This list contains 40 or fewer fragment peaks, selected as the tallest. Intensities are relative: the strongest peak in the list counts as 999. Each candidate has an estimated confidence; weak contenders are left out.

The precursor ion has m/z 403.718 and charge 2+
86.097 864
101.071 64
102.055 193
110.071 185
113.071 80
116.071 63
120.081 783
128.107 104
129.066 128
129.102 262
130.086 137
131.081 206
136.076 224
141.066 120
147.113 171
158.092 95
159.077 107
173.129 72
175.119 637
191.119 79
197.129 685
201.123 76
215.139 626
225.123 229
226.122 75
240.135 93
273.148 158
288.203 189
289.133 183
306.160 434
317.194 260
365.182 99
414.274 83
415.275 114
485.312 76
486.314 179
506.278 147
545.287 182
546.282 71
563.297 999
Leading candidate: ELGTVMR isolated at M+1 80%
Peak identities:
y1	175.119
y2	306.160
y4	506.278
y5	563.297
y1-NH3	158.092
y2-NH3	289.133
y5-H2O	545.287
y5-H2O++	273.148
b2-H2O	225.123
a1	102.055
a2	215.139
int(GT-CO)	131.081
int(GT-H2O)	141.066
int(GT)	159.077
int(TV-CO)	173.129
int(TV)	201.123
imm(L/I)	86.097

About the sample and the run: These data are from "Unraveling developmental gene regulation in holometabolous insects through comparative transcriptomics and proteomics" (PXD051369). In terms of species, the sample is from Bombyx mori. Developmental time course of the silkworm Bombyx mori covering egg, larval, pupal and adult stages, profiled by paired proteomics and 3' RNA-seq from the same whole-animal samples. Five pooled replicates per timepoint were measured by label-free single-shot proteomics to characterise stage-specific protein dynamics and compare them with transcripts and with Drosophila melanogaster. enzyme=trypsin. Spectra were recorded on Orbitrap Exploris 480 using HCD fragmentation.